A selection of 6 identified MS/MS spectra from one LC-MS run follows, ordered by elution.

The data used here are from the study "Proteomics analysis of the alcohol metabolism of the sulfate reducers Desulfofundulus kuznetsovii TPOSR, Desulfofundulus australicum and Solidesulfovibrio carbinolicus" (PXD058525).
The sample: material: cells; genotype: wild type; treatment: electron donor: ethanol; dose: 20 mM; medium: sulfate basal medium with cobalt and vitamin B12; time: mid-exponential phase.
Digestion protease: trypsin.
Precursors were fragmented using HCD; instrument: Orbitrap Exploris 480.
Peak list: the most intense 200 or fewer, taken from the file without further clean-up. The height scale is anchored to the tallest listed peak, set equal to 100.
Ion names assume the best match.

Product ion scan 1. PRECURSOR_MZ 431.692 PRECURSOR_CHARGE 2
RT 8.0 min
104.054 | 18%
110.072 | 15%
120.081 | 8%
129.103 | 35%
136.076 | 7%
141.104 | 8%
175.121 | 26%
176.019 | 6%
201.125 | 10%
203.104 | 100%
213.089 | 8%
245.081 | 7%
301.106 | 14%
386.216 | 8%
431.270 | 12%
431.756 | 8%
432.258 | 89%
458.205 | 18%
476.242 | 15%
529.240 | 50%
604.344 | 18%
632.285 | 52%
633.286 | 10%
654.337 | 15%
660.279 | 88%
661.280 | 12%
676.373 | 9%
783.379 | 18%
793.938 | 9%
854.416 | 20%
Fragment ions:
mz,ion
203.104,y2
458.205,b4
529.240,b5
660.279,b6
632.285,a6
104.054,M immonium
633.286,a6 M+1
661.280,b6 M+1
Best candidate: ARDDAMPS
Confidence in the match: 90%
Mods: none
Formula: C33H55N11O14S
Bond coverage: 3 of 7
Measured neutral mass: 861.369 Da

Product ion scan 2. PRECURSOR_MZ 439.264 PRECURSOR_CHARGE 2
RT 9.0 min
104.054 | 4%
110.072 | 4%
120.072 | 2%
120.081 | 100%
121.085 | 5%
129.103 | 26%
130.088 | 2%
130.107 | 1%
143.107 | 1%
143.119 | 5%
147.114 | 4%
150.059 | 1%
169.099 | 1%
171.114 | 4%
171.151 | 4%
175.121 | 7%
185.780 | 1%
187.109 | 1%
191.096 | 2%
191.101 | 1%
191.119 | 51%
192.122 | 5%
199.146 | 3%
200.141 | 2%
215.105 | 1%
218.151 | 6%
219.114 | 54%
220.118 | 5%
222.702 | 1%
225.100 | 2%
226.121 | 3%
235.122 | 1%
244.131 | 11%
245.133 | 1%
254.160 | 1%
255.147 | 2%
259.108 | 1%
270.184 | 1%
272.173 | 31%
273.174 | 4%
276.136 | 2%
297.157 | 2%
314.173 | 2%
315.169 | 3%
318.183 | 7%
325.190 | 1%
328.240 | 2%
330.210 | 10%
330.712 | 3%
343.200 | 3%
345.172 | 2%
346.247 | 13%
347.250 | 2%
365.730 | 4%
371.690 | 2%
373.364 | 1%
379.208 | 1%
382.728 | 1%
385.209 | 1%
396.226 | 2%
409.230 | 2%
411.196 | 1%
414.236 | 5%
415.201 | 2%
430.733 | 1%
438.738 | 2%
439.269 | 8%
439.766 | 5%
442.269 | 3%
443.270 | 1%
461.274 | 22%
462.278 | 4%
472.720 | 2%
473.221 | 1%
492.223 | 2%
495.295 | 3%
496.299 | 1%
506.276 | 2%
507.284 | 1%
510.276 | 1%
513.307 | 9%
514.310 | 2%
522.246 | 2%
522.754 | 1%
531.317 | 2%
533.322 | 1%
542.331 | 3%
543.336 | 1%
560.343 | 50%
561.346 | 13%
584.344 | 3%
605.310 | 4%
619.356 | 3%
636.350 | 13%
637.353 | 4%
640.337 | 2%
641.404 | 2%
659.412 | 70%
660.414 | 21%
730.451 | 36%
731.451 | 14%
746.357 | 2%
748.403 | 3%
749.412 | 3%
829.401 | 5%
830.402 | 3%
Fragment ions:
mz,ion
147.114,y1
218.151,y2
346.247,y3
461.274,y4
560.343,y5
659.412,y6
330.210,y6++
730.451,y7
365.730,y7++
219.114,b2
318.183,b3
129.103,y1-H2O
130.088,y1-NH3
200.141,y2-H2O
542.331,y5-H2O
641.404,y6-H2O
191.119,a2
143.119,int AV-CO
171.114,int AV
171.151,int VV-CO
187.109,int VD-CO
199.146,int VV
215.105,int VD
244.131,int DK
270.184,int AVV
314.173,int VVD
315.169,int DKA
343.200,int VDK
385.209,int AVVD
414.236,int VDKA
120.081,F immonium
121.085,F immonium M+1
130.107,y1-H2O M+1
192.122,a2 M+1
220.118,b2 M+1
245.133,int DK M+1
330.712,y6++ M+1
347.250,y3 M+1
462.278,y4 M+1
543.336,y5-H2O M+1
561.346,y5 M+1
660.414,y6 M+1
731.451,y7 M+1
Best candidate: FAVVDKAK
Confidence in the match: 99%
Mods: none
Formula: C41H68N10O11
Bond coverage: 7 of 7
Measured neutral mass: 876.513 Da
Further peaks fit a co-eluting peptide: KELAYPR, 2+, precursor 438.75. Ions: y1 175.121, y2 272.173, b4 442.269, y4 506.276, y5 619.356, y6 748.403

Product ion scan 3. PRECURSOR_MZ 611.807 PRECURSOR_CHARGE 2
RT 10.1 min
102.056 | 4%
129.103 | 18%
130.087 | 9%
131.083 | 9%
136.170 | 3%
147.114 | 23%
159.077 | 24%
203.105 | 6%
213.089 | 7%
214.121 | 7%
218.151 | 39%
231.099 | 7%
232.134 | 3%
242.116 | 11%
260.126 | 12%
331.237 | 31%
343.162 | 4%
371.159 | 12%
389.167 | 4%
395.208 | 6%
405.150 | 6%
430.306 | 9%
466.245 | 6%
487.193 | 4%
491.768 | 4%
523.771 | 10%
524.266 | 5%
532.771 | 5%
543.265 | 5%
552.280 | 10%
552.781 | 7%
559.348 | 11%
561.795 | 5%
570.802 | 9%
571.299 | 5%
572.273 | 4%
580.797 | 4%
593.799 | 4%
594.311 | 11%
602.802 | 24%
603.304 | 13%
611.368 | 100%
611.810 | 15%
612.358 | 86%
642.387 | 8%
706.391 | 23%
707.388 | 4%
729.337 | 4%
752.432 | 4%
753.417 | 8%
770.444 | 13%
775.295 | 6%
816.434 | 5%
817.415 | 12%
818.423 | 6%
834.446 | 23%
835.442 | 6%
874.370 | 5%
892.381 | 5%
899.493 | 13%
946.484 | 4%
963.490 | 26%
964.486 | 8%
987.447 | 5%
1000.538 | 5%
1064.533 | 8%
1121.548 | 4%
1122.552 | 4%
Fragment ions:
mz,ion
147.114,y1
218.151,y2
331.237,y3
430.306,y4
559.348,y5
706.391,y6
834.446,y7
963.490,y8
1064.533,y9
532.771,y9++
1121.548,y10
159.077,b2
260.126,b3
389.167,b4
892.381,b8
129.103,y1-H2O
130.087,y1-NH3
642.387,y6-CH4SO
770.444,y7-CH4SO
816.434,y7-H2O
817.415,y7-NH3
899.493,y8-CH4SO
1000.538,y9-CH4SO
523.771,y9-H2O++
524.266,y9-NH3++
552.280,y10-H2O++
242.116,b3-H2O
371.159,b4-H2O
775.295,b7-H2O
874.370,b8-H2O
987.447,b9-H2O
131.083,a2
232.134,a3
602.802,precursor-H2O++
611.810,precursor++
203.105,int TE-CO
213.089,int TE-H2O
231.099,int TE
405.150,int EQM(+15.99)
102.056,E immonium
552.781,y10-H2O++ M+1
603.304,precursor-H2O++ M+1
818.423,y7-NH3 M+1
835.442,y7 M+1
964.486,y8 M+1
1122.552,y10 M+1
Best candidate: TGTEQM(+15.99)EVLAK
Confidence in the match: 99%
Mods: oxidation on M6
Formula: C50H87N13O20S
Bond coverage: 10 of 10
Measured neutral mass: 1221.599 Da

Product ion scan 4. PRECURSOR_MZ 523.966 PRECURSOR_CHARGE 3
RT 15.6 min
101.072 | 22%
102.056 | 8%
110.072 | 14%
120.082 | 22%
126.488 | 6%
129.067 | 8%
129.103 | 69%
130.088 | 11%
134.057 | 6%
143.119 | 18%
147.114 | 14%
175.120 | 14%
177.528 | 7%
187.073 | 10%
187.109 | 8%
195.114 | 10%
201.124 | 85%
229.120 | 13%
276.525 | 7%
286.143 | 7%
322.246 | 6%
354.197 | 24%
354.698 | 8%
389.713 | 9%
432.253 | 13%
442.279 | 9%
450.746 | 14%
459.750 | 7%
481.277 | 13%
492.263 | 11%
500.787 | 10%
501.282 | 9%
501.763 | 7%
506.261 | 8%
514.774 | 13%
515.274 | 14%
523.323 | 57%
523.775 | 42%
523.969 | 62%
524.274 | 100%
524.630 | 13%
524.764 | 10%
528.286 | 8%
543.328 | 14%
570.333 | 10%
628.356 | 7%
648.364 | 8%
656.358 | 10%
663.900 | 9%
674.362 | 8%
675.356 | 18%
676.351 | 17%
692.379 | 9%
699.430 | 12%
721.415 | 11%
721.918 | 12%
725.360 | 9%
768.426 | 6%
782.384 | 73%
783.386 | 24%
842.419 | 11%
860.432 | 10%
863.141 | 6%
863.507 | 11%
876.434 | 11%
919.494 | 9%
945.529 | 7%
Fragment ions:
mz,ion
147.114,y1
863.507,y7
432.253,y7++
500.787,y8++
663.900,y11++
721.415,y12++
481.277,y12+++
129.067,b2
570.333,b6
354.197,b7++
389.713,b8++
129.103,y1-H2O
130.088,y1-NH3
628.356,y5-NH3
492.263,y8-NH3++
101.072,a2
523.969,precursor+++
102.056,E immonium
110.072,H immonium
120.082,F immonium
354.698,b7++ M+1
721.918,y12++ M+1
Best candidate: GADKVVHAFKEQLK
Confidence in the match: 90%
Mods: none
Formula: C71H116N20O20
Bond coverage: 6 of 13
Measured neutral mass: 1568.876 Da

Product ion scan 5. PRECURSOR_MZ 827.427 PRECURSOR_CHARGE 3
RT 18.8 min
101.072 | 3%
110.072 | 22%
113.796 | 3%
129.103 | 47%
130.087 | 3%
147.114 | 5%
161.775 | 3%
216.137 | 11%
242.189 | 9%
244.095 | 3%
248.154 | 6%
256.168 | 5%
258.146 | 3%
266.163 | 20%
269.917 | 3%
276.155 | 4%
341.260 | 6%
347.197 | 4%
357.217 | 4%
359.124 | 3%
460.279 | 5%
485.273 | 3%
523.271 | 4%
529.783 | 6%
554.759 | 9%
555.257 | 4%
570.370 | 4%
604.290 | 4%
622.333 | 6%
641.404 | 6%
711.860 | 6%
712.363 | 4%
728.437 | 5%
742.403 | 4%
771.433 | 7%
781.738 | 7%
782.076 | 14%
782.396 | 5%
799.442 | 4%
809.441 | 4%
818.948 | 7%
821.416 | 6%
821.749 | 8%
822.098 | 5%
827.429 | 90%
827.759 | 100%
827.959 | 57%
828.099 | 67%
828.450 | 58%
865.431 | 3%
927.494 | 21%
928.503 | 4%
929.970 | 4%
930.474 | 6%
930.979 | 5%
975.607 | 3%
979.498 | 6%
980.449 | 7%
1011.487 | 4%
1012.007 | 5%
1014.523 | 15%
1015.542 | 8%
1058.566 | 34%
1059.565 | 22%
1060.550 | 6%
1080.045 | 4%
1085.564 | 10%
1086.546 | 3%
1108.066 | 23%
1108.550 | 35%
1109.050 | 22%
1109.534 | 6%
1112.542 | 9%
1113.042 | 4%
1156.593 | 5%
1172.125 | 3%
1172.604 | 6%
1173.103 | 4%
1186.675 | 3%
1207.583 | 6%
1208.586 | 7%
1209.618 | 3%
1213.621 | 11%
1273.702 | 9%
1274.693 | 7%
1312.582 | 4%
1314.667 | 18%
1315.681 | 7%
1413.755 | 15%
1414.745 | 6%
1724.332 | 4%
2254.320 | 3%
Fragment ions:
mz,ion
147.114,y1
276.155,y2
347.197,y3
460.279,y4
1058.566,y9
529.783,y9++
1186.675,y10
1273.702,y11
929.970,y17++
979.498,y18++
1108.066,y21++
1172.125,y22++
781.738,y22+++
266.163,b2
523.271,b5
622.333,b6
865.431,b9
980.449,b10
554.759,b11++
1207.583,b12
604.290,b12++
711.860,b14++
129.103,y1-H2O
130.087,y1-NH3
258.146,y2-H2O
742.403,y13-NH3++
248.154,b2-H2O
821.416,precursor-H2O+++
827.429,precursor+++
244.095,int GAD
359.124,int DDQ
101.072,Q immonium
110.072,H immonium
555.257,b11++ M+1
712.363,b14++ M+1
782.076,y22+++ M+1
821.749,precursor-H2O+++ M+1
827.759,precursor+++ M+1
828.099,precursor+++ M+2
930.474,y17++ M+1
930.979,y17++ M+2
1059.565,y9 M+1
1208.586,b12 M+1
Best candidate: HKGEAVGADDQVSKPEMLQLAEK
Confidence in the match: 99%
Mods: none
Formula: C105H174N30O37S
Bond coverage: 14 of 22
Measured neutral mass: 2479.259 Da
Further peaks fit a co-eluting peptide: IKVTGAASPAEAELAAR, 2+, precursor 827.97. Ions: b2 242.189, b3 341.260, b7 641.404, b8 728.437, y9 927.494, y10 1014.523, y11 1085.564, y13 1213.621, y14 1314.667

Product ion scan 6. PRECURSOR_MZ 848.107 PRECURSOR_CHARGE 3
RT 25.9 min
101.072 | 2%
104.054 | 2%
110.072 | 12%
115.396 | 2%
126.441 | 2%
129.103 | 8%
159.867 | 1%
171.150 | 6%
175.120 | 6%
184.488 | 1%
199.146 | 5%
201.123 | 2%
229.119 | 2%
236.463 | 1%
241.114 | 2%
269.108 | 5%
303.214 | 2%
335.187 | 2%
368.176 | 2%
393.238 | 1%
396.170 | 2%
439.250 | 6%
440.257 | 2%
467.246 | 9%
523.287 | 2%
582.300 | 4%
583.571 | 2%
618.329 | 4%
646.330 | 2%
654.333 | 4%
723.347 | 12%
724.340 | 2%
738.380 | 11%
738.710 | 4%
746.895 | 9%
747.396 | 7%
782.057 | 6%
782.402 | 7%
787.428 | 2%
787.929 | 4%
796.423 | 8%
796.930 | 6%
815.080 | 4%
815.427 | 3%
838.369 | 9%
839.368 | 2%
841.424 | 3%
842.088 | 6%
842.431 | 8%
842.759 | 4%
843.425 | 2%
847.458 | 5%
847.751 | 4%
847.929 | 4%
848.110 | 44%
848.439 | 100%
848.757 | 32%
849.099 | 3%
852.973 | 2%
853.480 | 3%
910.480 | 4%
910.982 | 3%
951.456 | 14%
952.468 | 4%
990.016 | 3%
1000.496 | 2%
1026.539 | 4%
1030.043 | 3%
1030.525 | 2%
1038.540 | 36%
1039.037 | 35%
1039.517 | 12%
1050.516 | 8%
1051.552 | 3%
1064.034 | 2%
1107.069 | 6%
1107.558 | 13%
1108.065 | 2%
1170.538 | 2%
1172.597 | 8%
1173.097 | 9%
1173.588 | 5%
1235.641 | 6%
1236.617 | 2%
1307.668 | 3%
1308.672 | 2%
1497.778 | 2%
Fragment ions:
mz,ion
175.120,y1
723.347,y6
838.369,y7
951.456,y8
1050.516,y9
1235.641,y11
618.329,y11++
990.016,y17++
1038.540,y18++
1107.069,y19++
1172.597,y20++
782.057,y20+++
815.080,y21+++
199.146,b2
467.246,b4
523.287,b9++
1307.668,b11
654.333,b11++
746.895,b13++
796.423,b14++
852.973,b15++
910.480,b16++
738.380,b13-NH3++
787.428,b14-H2O++
787.929,b14-NH3++
171.150,a2
439.250,a4
842.088,precursor-H2O+++
848.110,precursor+++
201.123,int LD-CO
229.119,int LD
241.114,int MH-CO
269.108,int MH
368.176,int VMH
101.072,Q immonium
104.054,M immonium
110.072,H immonium
440.257,a4 M+1
747.396,b13++ M+1
796.930,b14++ M+1
839.368,y7 M+1
848.439,precursor+++ M+1
853.480,b15++ M+1
910.982,b16++ M+1
1039.037,y18++ M+1
1173.097,y20++ M+1
1308.672,b11 M+1
Best candidate: VVMHPIRPDFDGKVLDSAQFDR
Confidence in the match: 99%
Mods: none
Formula: C113H176N32O33S
Bond coverage: 12 of 21
Measured neutral mass: 2541.299 Da